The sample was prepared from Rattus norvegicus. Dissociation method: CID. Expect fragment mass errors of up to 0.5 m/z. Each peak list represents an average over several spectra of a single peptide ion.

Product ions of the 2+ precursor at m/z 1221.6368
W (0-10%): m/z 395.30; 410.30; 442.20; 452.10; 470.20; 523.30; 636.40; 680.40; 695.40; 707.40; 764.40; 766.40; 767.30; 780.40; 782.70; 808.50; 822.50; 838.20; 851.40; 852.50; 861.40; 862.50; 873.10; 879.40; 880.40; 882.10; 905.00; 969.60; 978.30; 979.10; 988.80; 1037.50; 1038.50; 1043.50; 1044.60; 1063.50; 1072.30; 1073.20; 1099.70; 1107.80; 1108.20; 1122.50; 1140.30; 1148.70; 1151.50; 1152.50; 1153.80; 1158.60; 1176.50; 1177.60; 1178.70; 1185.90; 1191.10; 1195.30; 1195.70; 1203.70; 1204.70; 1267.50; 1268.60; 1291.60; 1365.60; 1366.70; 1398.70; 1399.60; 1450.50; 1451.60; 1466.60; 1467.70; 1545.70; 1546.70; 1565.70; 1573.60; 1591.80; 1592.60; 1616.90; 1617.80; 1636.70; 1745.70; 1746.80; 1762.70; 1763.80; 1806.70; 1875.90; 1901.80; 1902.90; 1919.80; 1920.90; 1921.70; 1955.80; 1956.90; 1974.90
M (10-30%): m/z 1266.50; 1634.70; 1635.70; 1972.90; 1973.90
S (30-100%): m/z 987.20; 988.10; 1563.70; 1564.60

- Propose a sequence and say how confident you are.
  EVAGIPLQAPTVDNWSQIQTFK
Confidence: high, 99%

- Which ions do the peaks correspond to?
  b5 470.20
y4 523.30
y5 636.40
b8 808.50
b9-H2O 861.40
b9 879.40
b9 M+1 880.40
y15 2+ 882.10
y17 2+ 987.20
y8 1037.50
y8 M+1 1038.50
y18 2+ 1043.50
y9 1151.50
y9 M+1 1152.50
b12 1176.50
b12 M+1 1177.60
y10 1266.50
y10 M+1 1267.50
b13 1291.60
y11 1365.60
y11 M+1 1366.70
y13 1563.70
y13 M+1 1564.60
y14 1634.70
y14 M+1 1635.70
y15-NH3 1745.70
y15-NH3 M+1 1746.80
y15 1762.70
y15 M+1 1763.80
b18 1919.80
b18 M+1 1920.90
y17 1972.90
y17 M+1 1973.90

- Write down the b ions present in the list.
  b5, b8, b9, b12, b13 and b18.

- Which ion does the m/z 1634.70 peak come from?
  That's y14 at m/z 1634.70, in other words the last 14 residues (APTVDNWSQIQTFK), charge 1+.

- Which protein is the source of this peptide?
  Sulfotransferase 1C2 (Sult1c2, Q9WUW8), residues 15 to 36.